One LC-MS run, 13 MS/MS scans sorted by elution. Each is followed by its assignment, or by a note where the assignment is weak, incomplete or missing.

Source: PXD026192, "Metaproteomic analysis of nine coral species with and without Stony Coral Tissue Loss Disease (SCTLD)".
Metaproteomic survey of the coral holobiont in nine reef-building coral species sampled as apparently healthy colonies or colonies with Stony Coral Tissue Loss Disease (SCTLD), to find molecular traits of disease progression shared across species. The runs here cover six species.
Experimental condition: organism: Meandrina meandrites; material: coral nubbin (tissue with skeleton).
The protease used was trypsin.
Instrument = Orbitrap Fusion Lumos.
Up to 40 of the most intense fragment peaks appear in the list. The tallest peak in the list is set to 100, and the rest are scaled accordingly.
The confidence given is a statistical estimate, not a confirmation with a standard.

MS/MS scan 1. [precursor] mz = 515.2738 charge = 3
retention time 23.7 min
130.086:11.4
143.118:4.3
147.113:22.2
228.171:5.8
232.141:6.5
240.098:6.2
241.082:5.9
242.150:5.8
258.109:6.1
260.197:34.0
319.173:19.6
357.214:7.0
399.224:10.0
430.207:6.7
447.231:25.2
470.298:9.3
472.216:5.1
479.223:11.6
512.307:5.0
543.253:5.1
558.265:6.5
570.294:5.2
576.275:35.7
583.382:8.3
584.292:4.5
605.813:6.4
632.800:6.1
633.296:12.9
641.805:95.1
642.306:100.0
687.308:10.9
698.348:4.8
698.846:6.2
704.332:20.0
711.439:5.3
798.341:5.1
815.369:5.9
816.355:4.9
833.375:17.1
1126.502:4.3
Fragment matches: none
Sequences that fit: no confident match

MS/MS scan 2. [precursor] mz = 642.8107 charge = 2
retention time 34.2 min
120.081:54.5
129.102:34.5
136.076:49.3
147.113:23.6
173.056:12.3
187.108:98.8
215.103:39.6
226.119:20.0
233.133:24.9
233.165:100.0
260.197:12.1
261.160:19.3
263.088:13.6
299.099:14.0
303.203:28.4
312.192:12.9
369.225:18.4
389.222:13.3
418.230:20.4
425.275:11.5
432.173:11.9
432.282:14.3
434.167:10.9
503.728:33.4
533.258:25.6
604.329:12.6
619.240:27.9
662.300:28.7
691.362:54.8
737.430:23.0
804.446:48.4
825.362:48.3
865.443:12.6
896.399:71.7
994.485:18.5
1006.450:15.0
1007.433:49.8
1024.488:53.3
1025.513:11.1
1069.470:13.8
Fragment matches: y_1 +K (147.113); y_2 +L (260.197); y_5 +SQE (604.329); y_6 +S (691.362); y_7 +I (804.446); b_2 +DG (173.056); y_1-H2O (129.102); b_4-H2O (299.099); imm Y (136.076)
Sequences that fit:
#1 DGSGYISSQELK selected as M+1, confident, 99%
Formula: C54H86N14O22
Matched intensity: 22%
Bond coverage: 6 of 11

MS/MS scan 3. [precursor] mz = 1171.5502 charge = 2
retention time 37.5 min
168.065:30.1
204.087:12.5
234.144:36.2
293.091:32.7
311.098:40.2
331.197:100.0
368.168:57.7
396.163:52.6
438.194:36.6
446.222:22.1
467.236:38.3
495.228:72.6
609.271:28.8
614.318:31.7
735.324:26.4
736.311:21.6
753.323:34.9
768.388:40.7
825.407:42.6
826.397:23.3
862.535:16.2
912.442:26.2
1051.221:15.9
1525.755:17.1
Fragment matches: y_2 +SK (234.144); y_3 +P (331.197); y_4 +D (446.222); y_6 +PA (614.318); y_8 +PG (768.388); y_9 +G (825.407); y_10 +S (912.442); b_4 (396.163); b_5 +V (495.228); b_6 +N (609.271); b_8 +GS (753.323); a_4 (368.168); a_5 (467.236); int PGPAD (438.194)
Sequences that fit:
#1 SGNHVNGSPFSVM(+15.99)VSGPGPADPSK selected as M+1, probable, 90%
Formula: C99H153N29O35S
Matched intensity: 72%
Bond coverage: 11 of 23

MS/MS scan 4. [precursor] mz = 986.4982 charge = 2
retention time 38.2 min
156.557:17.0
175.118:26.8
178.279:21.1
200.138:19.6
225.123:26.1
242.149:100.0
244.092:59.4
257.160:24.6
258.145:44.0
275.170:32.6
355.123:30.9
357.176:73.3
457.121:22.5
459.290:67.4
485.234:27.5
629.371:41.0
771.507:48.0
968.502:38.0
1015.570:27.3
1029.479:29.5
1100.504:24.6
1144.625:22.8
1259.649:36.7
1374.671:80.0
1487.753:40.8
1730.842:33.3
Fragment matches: y_2 +QK (275.170); y_4 +AL (459.290); y_7 +AK(+14.02)V (771.507); y_9 +ED (1015.570); y_10 +E (1144.625); y_11 +D (1259.649); y_12 +D (1374.671); y_13 +L (1487.753); y_15 +DQ (1730.842); b_2 +LQ (242.149); b_3 +D (357.176); b_4 +Q (485.234); y_2-H2O (257.160); y_2-NH3 (258.145); b_2-NH3 (225.123); int QD (244.092)
Sequences that fit:
#1 LQDQLDDEEDAK(+14.02)VALQK, likely, 70%
#2 LQDQLDDEED(+14.02)AKVALQK, unlikely, 10%
#3 LQDQLDDEE(+14.02)DAKVALQK, unlikely, 5%
#4 another sequence or form, unlikely, 15%

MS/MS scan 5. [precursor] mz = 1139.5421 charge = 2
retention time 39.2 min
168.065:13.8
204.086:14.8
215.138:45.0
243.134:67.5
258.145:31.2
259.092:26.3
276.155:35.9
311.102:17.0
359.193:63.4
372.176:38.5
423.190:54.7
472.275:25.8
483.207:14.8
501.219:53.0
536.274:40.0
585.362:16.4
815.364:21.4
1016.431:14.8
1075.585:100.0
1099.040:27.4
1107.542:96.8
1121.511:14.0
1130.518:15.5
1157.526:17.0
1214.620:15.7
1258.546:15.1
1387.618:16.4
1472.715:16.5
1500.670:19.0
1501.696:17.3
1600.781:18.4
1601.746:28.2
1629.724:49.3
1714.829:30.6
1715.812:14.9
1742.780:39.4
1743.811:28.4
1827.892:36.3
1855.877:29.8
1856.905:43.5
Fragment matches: y_2 +EK (276.155); y_3 +M(+15.99) (423.190); y_4 +L (536.274); b_2 +LE (243.134); b_3 +E (372.176); b_4 +E (501.219); b_9 (1157.526); b_12 +TQN (1500.670); b_13 +E (1629.724); b_13++ (815.364); b_15 +LL (1855.877); y_2-H2O (258.145); y_3-CH4SO (359.193); y_4-CH4SO (472.275); y_5-CH4SO (585.362); y_13-CH4SO (1600.781); b_4-H2O (483.207); a_2 (215.138); a_15 (1827.892); prec-CH4SO++ (1107.542); int EE (259.092)
Sequences that fit:
#1 LEEELEEERTQNELLM(+15.99)EK, confident, 99%
Formula: C94H156N24O39S
Matched intensity: 62%
Bond coverage: 9 of 17
Termini: one end was not made by the enzyme

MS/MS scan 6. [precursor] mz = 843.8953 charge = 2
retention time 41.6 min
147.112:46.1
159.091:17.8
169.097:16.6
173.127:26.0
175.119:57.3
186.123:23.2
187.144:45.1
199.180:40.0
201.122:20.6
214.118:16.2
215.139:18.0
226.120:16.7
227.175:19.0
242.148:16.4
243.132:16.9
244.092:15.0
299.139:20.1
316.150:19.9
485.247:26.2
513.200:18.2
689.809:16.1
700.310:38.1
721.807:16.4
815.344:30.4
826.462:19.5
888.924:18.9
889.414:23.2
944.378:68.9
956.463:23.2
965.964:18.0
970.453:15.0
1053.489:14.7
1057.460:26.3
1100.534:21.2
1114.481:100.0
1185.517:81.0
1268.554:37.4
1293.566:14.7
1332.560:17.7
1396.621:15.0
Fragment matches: y_1 +R (175.119); y_6 (700.310); y_8 +ED (944.378); y_9 +I (1057.460); y_10 +G (1114.481); y_11 +A (1185.517); y_12 +M(+15.99) (1332.560); b_2 +LL (227.175); y_12-CH4SO (1268.554); y_13-CH4SO (1396.621); y_13-H2O++ (721.807); b_4-NH3 (485.247); b_9-NH3 (970.453); a_2 (199.180); int IE-CO (215.139); int LQ (242.148); int IE (243.132)
Sequences that fit:
#1 LLQM(+15.99)AGIEDCYTSAR, confident, 99%
Formula: C70H115N19O25S2
Matched intensity: 55%
Bond coverage: 8 of 14

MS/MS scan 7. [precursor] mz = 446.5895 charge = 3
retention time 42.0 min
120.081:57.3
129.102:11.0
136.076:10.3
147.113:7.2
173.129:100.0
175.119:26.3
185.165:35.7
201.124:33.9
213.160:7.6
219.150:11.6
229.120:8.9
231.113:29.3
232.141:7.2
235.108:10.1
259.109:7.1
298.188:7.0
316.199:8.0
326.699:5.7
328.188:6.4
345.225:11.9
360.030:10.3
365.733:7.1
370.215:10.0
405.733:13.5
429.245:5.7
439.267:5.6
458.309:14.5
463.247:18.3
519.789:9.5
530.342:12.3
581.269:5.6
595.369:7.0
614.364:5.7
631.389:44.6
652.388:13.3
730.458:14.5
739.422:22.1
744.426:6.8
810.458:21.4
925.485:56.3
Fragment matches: y_1 +R (175.119); y_2 +G (232.141); y_3 +L (345.225); y_4 +L (458.309); y_5 +H (595.369); y_5++ (298.188); y_6 +G (652.388); y_6++ (326.699); y_7 +S (739.422); y_7++ (370.215); y_8 +A (810.458); y_8++ (405.733); y_9 +D (925.485); y_9++ (463.247); y_10++ +I (519.789); b_2 +SI (201.124); a_2 (173.129); int IV-CO (185.165); int IV (213.160); int ID (229.120); int VID (328.188)
Sequences that fit:
#1 SIVIDASGHLLGR, confident, 99%
Formula: C58H100N18O18
Matched intensity: 62%
Bond coverage: 11 of 12
Termini: one end was not made by the enzyme

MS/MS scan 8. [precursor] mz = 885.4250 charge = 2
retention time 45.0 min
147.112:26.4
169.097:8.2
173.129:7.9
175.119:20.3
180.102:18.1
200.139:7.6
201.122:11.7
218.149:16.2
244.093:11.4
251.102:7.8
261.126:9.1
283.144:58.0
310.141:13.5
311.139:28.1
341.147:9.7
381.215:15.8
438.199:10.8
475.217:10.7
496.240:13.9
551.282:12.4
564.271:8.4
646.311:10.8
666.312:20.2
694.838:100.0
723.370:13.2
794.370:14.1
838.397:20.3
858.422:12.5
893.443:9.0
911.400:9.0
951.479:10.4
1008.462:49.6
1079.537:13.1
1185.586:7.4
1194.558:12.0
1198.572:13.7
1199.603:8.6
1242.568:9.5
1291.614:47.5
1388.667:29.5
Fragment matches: y_1 +K (147.112); y_2 +A (218.149); y_3 +Y (381.215); y_4 +D (496.240); y_6 +QV (723.370); y_7 +D (838.397); y_8 +I (951.479); y_9 +Q (1079.537); y_10 +D (1194.558); y_11 +P (1291.614); y_11++ (646.311); y_12 +P (1388.667); y_12++ (694.838); b_2 +FY (311.139); y_2-H2O (200.139); y_2-NH3 (201.122); a_2 (283.144); int AP (169.097); int DQ (244.093); int PPD (310.141); int PDQ (341.147); int PPDQ (438.199); int PPDQI (551.282); int PPDQID (666.312)
Sequences that fit:
#1 FYAPPDQIDQVDYAK, confident, 99%
Formula: C82H116N18O26
Matched intensity: 71%
Bond coverage: 12 of 14
Termini: one end was not made by the enzyme

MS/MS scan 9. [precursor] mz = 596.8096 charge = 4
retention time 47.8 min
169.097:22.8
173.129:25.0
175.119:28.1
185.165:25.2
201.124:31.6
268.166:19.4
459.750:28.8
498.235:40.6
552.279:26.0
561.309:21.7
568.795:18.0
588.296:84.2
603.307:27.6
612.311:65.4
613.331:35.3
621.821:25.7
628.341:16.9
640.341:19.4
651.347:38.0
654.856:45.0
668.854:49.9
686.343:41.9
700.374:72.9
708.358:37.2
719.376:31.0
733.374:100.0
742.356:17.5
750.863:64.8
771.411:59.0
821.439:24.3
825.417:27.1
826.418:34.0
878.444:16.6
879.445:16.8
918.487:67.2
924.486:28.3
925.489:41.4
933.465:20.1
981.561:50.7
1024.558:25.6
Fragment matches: y_6 (708.358); y_7 +L (821.439); y_8 +P (918.487); y_8++ (459.750); b_6 (640.341); b_11++ (568.795); b_12++ +S (612.311); b_13++ +L (668.854); b_14++ +E (733.374); b_12-H2O++ (603.307)
Sequences that fit:
#1 GRPTIDGRPGESLEPLDFDALK selected as M+1, probable, 90%
Formula: C104H167N29O35
Matched intensity: 30%
Bond coverage: 7 of 21

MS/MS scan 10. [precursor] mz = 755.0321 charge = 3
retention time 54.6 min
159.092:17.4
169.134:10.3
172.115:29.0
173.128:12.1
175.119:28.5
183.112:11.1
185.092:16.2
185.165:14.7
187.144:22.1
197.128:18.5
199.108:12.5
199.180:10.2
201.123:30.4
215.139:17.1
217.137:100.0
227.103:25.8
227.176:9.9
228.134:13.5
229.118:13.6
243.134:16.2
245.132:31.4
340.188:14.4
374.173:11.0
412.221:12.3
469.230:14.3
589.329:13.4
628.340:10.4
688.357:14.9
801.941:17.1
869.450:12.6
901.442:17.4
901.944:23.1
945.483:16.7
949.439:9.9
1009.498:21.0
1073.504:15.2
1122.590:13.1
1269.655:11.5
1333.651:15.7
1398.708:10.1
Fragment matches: y_6 (589.329); y_10 (1073.504); y_12 +FI (1333.651); y_16++ (901.442); b_2 +ML (245.132); b_3 +E (374.173); y_2-NH3 (201.123); y_10-CH4SO (1009.498); y_11-CH4SO (1122.590); y_12-CH4SO (1269.655); y_13-CH4SO (1398.708); a_2 (217.137); int PEL (340.188); int PELE (469.230); y_16++ iso1 (901.944)
Sequences that fit:
#1 MLESPELEFIM(+15.99)EAHNGLSAK selected as M+1, probable, 85%
#2 another sequence or form, unlikely, 15%
Formula: C98H156N24O33S2
Matched intensity: 47%
Bond coverage: 6 of 19

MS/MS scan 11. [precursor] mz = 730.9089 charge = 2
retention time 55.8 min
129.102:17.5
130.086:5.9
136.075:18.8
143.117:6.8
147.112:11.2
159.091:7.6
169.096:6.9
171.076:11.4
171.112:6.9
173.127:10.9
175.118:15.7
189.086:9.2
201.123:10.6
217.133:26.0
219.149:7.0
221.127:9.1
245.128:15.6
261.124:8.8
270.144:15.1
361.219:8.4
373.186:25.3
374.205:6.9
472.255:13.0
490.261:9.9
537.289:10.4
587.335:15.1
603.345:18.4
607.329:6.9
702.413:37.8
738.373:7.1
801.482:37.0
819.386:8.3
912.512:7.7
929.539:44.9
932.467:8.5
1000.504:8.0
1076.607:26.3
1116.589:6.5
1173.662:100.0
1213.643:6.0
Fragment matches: y_1 +R (175.118); y_3 +SV (361.219); y_4 +E (490.261); y_5 +I (603.345); y_6 +V (702.413); y_7 +V (801.482); y_8 +Q (929.539); y_9 +F (1076.607); y_10 +P (1173.662); y_10++ (587.335); b_2 +ST (189.086); y_4-H2O (472.255); y_8-NH3 (912.512); b_2-H2O (171.076); b_3-H2O (270.144); int TV-CO (173.127); int TV (201.123); int PF-CO (217.133); int PF (245.128); int PFQ (373.186)
Sequences that fit:
#1 STVPFQVVIESVR, confident, 99%
Formula: C66H109N17O20
Matched intensity: 72%
Bond coverage: 10 of 12
Termini: one end was not made by the enzyme

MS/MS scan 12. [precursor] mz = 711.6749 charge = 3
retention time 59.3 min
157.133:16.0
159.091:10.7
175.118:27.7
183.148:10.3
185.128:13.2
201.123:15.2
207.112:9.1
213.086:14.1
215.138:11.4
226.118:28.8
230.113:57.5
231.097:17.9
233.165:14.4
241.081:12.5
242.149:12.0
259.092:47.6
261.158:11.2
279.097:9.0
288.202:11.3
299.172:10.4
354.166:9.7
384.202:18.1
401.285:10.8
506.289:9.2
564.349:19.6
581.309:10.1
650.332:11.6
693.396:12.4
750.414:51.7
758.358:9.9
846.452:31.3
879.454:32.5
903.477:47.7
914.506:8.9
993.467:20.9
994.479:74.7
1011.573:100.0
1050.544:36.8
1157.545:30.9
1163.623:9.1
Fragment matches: y_1 +R (175.118); y_2 +I (288.202); y_3 +I (401.285); y_4 +Y (564.349); y_5 +E (693.396); y_6 +G (750.414); y_7 +E (879.454); y_8 +D (994.479); y_9 +Y (1157.545)
Sequences that fit:
#1 VADVIEEAFYDEGEYIIR selected as M+2, probable, 90%
Formula: C97H143N21O33
Matched intensity: 30%
Bond coverage: 9 of 17

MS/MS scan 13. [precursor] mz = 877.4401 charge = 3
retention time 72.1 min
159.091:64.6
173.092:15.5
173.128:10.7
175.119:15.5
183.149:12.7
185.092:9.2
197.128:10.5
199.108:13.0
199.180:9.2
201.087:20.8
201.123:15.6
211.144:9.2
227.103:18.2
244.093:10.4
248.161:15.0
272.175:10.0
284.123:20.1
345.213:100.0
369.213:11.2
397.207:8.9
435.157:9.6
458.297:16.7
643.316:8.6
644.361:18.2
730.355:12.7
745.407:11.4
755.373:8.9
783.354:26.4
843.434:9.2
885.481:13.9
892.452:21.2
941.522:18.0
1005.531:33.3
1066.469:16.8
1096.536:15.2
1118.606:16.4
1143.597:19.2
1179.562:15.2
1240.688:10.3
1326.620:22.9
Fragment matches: y_2 +TK (248.161); y_3 +P (345.213); y_4 +I (458.297); y_6 +GE (644.361); y_7 +T (745.407); y_8 +M(+15.99) (892.452); y_9 +L (1005.531); y_10 +L (1118.606); b_2 +AD(+14.02) (201.087); b_8 (783.354); b_11 +PEG (1066.469); b_12 +I (1179.562); b_13 +F (1326.620); y_11-CH4SO (1240.688); a_2 (173.092); int PL-CO (183.149); int PT (199.108); int PL (211.144); int EP (227.103); int D(+14.02)GG (244.093); int PEG (284.123); int LPEG (397.207); int M(+15.99)TGE (435.157); int PEGIFW (730.355); imm W (159.091)
Sequences that fit:
#1 AD(+14.02)GGEEPLPEGIFWLLM(+15.99)TGEIPTK, possible, 45%
#2 ADGGE(+14.02)EPLPEGIFWLLM(+15.99)TGEIPTK, unlikely, 20%
#3 ADGGEE(+14.02)PLPEGIFWLLM(+15.99)TGEIPTK, unlikely, 20%
#4 another sequence or form, unlikely, 15%